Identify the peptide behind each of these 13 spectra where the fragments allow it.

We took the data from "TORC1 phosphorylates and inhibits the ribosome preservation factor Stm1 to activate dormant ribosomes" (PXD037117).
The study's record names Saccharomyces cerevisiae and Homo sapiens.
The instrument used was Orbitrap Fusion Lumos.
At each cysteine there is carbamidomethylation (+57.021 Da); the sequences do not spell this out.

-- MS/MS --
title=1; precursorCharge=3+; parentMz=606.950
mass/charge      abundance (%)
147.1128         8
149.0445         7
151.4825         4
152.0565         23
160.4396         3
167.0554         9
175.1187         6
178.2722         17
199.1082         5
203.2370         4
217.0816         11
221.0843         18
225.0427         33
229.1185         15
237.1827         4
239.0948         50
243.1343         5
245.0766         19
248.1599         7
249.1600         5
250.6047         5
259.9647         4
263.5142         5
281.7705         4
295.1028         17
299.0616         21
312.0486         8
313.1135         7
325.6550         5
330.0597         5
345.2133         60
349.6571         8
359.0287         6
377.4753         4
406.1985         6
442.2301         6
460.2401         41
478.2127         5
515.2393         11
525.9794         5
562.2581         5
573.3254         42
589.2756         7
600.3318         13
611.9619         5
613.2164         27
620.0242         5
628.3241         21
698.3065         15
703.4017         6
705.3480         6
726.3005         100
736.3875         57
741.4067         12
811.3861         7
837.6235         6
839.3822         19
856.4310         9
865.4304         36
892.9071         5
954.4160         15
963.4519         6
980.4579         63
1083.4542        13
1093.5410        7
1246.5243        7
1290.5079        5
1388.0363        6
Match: TRS[+79.9663]MGLLDEYIDPTK
Assignment confidence: 0.60
Next best: T[+79.9663]RSMGLLDEYIDPTK 0.40
Same sequence; the site is what is uncertain.
Interpreted peaks (best match):
726.3005 → b6
980.4579 → y8
345.2133 → y3
736.3875 → y6
573.3254 → y5
460.2401 → y4
865.4304 → y7
613.2164 → b5
628.3241 → b6-H3PO4
245.0766 → int DE
839.3822 → b7
229.1185 → int LD
954.4160 → b8
698.3065 → a6
1083.4542 → b9
741.4067 → b7-H3PO4
217.0816 → int DE-CO
515.2393 → b5-H3PO4
856.4310 → b8-H3PO4
147.1128 → y1
248.1599 → y2
811.3861 → a7
1093.5410 → y9
1246.5243 → b10
442.2301 → y4-H2O
406.1985 → int EYI
199.1082 → int PT

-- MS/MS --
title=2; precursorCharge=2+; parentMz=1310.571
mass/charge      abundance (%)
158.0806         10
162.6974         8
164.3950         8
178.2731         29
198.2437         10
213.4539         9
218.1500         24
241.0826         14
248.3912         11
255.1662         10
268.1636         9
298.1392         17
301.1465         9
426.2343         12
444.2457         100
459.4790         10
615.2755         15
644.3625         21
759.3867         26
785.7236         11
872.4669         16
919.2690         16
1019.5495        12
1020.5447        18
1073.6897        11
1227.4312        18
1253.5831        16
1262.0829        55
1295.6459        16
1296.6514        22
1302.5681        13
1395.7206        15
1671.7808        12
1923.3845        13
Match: no reliable match

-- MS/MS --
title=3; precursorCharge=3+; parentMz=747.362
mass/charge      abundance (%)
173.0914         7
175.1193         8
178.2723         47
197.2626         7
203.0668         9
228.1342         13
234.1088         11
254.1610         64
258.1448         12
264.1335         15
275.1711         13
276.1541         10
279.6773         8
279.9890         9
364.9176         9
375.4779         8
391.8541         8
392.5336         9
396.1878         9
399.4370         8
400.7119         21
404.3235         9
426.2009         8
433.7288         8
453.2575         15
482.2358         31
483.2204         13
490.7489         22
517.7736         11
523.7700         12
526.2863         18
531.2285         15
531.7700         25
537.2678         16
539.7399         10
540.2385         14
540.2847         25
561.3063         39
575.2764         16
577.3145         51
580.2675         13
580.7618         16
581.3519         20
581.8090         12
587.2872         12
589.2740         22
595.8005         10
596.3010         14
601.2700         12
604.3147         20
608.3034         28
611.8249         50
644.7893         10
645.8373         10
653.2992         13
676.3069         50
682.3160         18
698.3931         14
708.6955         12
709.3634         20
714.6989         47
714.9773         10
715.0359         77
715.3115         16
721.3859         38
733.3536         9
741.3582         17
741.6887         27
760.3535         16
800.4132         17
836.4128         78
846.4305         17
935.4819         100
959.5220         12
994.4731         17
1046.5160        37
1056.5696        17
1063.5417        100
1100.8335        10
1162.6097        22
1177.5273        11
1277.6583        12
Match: RPAQKS[+79.9663]SENVQVDLANFEK
Assignment confidence: 0.60
Next best: RPAQKSS[+79.9663]ENVQVDLANFEK 0.40
Same sequence; the site is what is uncertain.
Interpreted peaks (best match):
935.4819 → y8
1063.5417 → y9
836.4128 → y7
715.0359 → p-H3PO4^3+ isotope
254.1610 → b2
714.6989 → p-H3PO4^3+
721.3859 → y6
1046.5160 → y9-NH3
608.3034 → y5
741.6887 → p-NH3^3+
540.2847 → b10-H3PO4^2+
589.2740 → b10^2+
1162.6097 → y10
490.7489 → b9-H3PO4^2+
581.3519 → b5
604.3147 → b11-H3PO4^2+
741.3582 → p-H2O^3+
537.2678 → y4
580.7618 → b10-NH3^2+
760.3535 → b13^2+
531.2285 → b9-NH3^2+
453.2575 → b4
653.2992 → b11^2+
580.2675 → b10-H2O^2+
228.1342 → int VQ
258.1448 → y2-H2O
581.8090 → y10^2+
1177.5273 → b10
276.1541 → y2
539.7399 → b9^2+
644.7893 → b11-NH3^2+
433.7288 → b8-H3PO4^2+

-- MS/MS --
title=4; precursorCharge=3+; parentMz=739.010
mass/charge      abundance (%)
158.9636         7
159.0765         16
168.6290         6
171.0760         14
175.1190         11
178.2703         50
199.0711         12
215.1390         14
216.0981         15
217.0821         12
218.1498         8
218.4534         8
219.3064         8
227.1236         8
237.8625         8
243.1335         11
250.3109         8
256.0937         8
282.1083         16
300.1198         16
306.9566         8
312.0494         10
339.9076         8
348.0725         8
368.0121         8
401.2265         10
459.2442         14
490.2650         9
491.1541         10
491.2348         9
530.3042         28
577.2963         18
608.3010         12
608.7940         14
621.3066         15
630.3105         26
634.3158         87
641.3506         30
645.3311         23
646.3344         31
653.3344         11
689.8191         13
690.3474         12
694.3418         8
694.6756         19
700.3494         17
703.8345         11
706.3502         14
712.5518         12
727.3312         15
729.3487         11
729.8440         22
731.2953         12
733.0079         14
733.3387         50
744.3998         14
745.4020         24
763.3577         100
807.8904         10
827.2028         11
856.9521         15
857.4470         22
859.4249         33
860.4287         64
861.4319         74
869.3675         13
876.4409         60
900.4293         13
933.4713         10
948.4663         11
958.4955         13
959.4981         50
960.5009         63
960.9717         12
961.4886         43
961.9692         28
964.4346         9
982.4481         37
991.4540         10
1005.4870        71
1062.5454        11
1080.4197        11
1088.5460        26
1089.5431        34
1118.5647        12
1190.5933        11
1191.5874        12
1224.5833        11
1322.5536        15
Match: QSEAGEKSS[+79.9663]IIEIEGSANSAK
Assignment confidence: 0.50
Next best: QSEAGEKS[+79.9663]SIIEIEGSANSAK 0.40; QS[+79.9663]EAGEKSSIIEIEGSANSAK 0.05
Same sequence; the site is what is uncertain.
Interpreted peaks (best match):
763.3577 → y8
634.3158 → y7
1005.4870 → y10
876.4409 → y9
733.3387 → p-NH3^3+
859.4249 → y9-NH3
577.2963 → y6
621.3066 → b12-H3PO4^2+
1322.5536 → b12-NH3
216.0981 → b2
706.3502 → p-H3PO4^3+
733.0079 → p-H2O^3+
900.4293 → y17^2+
1118.5647 → y11
199.0711 → b2-NH3
1080.4197 → b10-NH3
991.4540 → y19-H2O^2+
490.2650 → y5
218.1498 → y2

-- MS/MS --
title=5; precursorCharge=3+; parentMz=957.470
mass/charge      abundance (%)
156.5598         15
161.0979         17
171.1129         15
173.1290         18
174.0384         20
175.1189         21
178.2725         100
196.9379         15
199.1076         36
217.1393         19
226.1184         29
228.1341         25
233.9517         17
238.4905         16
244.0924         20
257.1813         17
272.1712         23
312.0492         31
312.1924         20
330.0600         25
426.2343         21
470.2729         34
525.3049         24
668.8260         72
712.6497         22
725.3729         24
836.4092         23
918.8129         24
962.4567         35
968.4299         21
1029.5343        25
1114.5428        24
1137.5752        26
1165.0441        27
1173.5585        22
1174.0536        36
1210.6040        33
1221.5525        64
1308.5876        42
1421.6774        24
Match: not identified

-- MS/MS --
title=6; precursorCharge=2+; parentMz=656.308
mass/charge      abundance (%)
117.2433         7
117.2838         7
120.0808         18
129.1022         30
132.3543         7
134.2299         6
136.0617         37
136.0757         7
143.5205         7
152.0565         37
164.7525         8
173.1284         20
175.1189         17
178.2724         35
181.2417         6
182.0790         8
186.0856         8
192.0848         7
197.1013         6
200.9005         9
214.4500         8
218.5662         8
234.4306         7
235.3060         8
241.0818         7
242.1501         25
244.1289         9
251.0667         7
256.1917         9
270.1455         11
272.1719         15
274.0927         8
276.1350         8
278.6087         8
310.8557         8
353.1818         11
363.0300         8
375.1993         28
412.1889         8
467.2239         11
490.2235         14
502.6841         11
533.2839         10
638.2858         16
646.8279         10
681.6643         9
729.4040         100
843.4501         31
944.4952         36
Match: S[+79.9663]SITNPVFNPR
Assignment confidence: 0.60
Next best: SS[+79.9663]ITNPVFNPR 0.35
Same sequence; the site is what is uncertain.
Interpreted peaks (best match):
729.4040 → y6
944.4952 → y8
843.4501 → y7
120.0808 → imm. F
175.1189 → y1
272.1719 → y2
270.1455 → b3-H3PO4
533.2839 → y4

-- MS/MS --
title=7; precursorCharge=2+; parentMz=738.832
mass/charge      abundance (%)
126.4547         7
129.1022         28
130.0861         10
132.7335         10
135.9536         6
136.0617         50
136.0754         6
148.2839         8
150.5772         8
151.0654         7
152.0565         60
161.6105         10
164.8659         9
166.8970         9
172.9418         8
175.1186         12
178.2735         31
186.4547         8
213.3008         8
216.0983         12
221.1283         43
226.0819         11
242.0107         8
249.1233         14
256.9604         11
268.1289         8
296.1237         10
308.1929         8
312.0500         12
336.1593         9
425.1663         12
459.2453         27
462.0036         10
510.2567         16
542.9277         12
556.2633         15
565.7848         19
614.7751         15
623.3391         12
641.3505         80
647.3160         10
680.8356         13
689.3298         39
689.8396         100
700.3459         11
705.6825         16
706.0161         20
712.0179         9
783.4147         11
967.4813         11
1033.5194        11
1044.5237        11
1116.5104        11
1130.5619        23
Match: unknown

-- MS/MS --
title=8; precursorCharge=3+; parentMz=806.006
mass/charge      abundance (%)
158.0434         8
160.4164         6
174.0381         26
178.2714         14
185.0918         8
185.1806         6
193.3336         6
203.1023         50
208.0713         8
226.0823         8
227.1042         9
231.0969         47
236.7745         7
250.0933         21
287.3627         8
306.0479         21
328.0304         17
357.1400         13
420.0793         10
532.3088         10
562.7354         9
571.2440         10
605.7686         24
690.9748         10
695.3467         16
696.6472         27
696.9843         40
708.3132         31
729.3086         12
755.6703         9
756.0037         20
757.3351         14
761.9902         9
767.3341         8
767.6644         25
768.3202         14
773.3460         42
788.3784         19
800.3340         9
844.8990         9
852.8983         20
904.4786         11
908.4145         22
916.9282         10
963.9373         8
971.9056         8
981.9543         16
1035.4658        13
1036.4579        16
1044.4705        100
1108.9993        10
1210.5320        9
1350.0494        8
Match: unidentified

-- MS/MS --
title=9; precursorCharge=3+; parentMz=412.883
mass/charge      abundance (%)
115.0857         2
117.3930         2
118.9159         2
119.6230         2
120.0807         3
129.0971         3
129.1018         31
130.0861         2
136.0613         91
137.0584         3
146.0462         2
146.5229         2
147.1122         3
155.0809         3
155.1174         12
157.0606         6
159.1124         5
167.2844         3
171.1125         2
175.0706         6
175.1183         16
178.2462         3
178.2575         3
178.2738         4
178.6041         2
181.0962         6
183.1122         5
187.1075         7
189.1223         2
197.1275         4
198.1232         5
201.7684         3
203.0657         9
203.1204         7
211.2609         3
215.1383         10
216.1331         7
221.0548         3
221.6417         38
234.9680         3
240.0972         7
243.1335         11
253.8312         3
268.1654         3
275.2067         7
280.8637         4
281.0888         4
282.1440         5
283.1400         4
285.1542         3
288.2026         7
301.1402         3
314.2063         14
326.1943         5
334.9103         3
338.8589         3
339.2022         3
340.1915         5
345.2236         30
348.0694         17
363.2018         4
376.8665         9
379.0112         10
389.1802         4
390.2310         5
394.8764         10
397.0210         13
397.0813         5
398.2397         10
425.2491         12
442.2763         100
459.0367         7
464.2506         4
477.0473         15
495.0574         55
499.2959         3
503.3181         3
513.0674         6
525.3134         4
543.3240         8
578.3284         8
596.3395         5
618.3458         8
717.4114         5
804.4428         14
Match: SKS[+79.9663]LPTTPGIR
Assignment confidence: 0.65
Next best: S[+79.9663]KSLPTTPGIR 0.15; SKSLPT[+79.9663]TPGIR 0.15
Same sequence; the site is what is uncertain.
Interpreted peaks (best match):
442.2763 → y4
221.6417 → y4^2+
345.2236 → y3
175.1183 → y1
425.2491 → y4-NH3
398.2397 → b4-H3PO4
543.3240 → y5
240.0972 → b4-NH3^2+
216.1331 → b2
288.2026 → y2
198.1232 → b2-H2O
596.3395 → b6-H3PO4
389.1802 → b7-H2O^2+
525.3134 → y5-H2O
285.1542 → b3-H3PO4
268.1654 → int PGI

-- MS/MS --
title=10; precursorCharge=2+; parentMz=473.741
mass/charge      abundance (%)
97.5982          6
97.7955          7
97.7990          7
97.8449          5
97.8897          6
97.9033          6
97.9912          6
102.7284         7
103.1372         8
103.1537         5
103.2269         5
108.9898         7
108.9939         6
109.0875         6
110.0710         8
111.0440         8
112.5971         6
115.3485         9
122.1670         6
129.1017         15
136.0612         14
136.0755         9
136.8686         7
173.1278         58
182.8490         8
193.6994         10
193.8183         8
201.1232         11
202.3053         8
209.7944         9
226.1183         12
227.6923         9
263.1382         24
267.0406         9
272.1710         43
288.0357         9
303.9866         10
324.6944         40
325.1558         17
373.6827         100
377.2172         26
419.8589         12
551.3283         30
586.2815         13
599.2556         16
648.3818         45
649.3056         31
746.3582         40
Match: unassigned

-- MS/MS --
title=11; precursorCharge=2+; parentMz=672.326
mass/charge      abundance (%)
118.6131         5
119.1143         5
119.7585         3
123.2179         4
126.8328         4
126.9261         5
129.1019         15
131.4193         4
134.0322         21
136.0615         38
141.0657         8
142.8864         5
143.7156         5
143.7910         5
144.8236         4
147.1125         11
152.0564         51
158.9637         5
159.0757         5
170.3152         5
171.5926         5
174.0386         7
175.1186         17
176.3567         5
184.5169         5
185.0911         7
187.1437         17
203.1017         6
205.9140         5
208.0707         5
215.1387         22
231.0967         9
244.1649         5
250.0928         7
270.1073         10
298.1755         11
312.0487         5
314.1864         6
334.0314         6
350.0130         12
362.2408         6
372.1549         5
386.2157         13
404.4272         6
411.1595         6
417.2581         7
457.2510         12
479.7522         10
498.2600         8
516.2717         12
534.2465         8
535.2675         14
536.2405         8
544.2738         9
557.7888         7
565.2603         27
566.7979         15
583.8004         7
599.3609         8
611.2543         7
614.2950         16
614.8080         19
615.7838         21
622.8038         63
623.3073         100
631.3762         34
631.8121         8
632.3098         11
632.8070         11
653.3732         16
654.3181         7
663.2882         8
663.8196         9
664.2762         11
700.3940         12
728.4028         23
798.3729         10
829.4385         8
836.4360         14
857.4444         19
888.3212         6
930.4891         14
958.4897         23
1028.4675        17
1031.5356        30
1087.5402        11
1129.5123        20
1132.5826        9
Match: ITTTES[+79.9663]PTASKK
Assignment confidence: 0.98
Theoretical neutral mass: 1342.6381 Da; Explained intensity: 28%
Interpreted peaks:
631.3762 → y6
1031.5356 → y10-H3PO4
565.2603 → y10^2+
215.1387 → b2
615.7838 → y11^2+
1129.5123 → y10
1028.4675 → y9
187.1437 → a2
129.1019 → y1-H2O
566.7979 → y11-H3PO4^2+
930.4891 → y9-H3PO4
516.2717 → y10-H3PO4^2+
700.3940 → y7-H3PO4
147.1125 → y1
298.1755 → b3-H2O
798.3729 → y7
1132.5826 → y11-H3PO4
829.4385 → y8-H3PO4
362.2408 → y3

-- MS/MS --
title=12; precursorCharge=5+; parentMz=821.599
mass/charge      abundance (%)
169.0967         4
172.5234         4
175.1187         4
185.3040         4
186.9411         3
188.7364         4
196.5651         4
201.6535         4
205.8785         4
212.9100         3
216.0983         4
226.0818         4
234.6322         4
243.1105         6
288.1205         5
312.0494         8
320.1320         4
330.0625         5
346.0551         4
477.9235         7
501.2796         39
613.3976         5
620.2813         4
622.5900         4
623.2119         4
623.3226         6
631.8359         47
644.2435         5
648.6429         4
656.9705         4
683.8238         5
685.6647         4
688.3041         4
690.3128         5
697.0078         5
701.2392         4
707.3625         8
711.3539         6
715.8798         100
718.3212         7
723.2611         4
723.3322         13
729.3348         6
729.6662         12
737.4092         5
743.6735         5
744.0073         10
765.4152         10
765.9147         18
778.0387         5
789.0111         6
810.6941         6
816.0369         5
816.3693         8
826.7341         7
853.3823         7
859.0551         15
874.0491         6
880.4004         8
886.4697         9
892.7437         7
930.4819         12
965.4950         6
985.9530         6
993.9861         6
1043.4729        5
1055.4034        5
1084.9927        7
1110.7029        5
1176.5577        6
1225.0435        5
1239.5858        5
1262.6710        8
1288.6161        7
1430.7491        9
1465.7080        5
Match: no reliable match

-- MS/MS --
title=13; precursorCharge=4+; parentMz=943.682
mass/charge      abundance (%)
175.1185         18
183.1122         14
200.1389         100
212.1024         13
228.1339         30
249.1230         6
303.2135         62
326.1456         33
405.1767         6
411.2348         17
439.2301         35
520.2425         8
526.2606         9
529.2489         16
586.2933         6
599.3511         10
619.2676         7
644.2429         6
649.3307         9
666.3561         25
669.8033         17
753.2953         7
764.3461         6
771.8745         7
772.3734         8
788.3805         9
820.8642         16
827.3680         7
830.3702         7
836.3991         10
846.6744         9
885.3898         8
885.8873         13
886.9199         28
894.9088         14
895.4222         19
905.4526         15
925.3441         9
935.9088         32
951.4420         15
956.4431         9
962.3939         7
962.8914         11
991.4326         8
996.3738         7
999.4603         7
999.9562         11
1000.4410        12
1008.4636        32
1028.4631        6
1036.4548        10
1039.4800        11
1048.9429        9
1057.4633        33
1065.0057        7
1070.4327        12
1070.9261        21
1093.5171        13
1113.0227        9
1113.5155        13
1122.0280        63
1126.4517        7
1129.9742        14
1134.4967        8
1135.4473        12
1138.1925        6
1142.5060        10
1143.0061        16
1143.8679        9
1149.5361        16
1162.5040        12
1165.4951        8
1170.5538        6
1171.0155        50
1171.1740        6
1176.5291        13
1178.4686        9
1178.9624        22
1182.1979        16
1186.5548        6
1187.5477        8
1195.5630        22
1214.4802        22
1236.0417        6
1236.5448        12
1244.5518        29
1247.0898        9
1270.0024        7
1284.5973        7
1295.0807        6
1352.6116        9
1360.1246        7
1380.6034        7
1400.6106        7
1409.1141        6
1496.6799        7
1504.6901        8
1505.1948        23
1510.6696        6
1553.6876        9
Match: NLPNNISTTGGNTFGGLNETENTSPNPARSS[+79.9663]MDKR
Assignment confidence: 0.40
Next best: NLPNNISTTGGNTFGGLNETENTSPNPARS[+79.9663]SMDKR 0.35; NLPNNISTTGGNTFGGLNETENTS[+79.9663]PNPARSSMDKR 0.20
Same sequence; the site is what is uncertain.
Interpreted peaks (best match):
200.1389 → a2
1122.0280 → y21-H3PO4^2+
303.2135 → y2
1171.0155 → y21^2+
439.2301 → b4
326.1456 → int PNN
1057.4633 → y18^2+
1008.4636 → y18-H3PO4^2+
935.9088 → y16^2+
228.1339 → b2
1244.5518 → y22^2+
886.9199 → y16-H3PO4^2+
666.3561 → b6
1505.1948 → y29-H3PO4^2+ isotope
1195.5630 → y22-H3PO4^2+
175.1185 → y1
411.2348 → a4
669.8033 → y11^2+
1143.0061 → y20^2+ isotope
820.8642 → y14^2+
1182.1979 → y33^3+
951.4420 → y17-H3PO4^2+
1093.5171 → y20-H3PO4^2+
212.1024 → int PN
885.8873 → y15^2+ isotope
1236.5448 → y22-NH3^2+ isotope
1000.4410 → y17^2+
1162.5040 → y21-NH3^2+
1142.5060 → y20^2+
1553.6876 → y29^2+
1048.9429 → y18-NH3^2+
526.2606 → int PNNIS
649.3307 → b6-NH3
885.3898 → y15^2+
991.4326 → y17-H2O^2+
772.3734 → y14-H3PO4^2+ isotope
1504.6901 → y29-H3PO4^2+
1065.0057 → y19-H3PO4^2+
1360.1246 → y26-H3PO4^2+
1400.6106 → y26-NH3^2+
771.8745 → y14-H3PO4^2+
1380.6034 → y25^2+
1409.1141 → y26^2+
1295.0807 → y23^2+
249.1230 → int TF
1236.0417 → y22-NH3^2+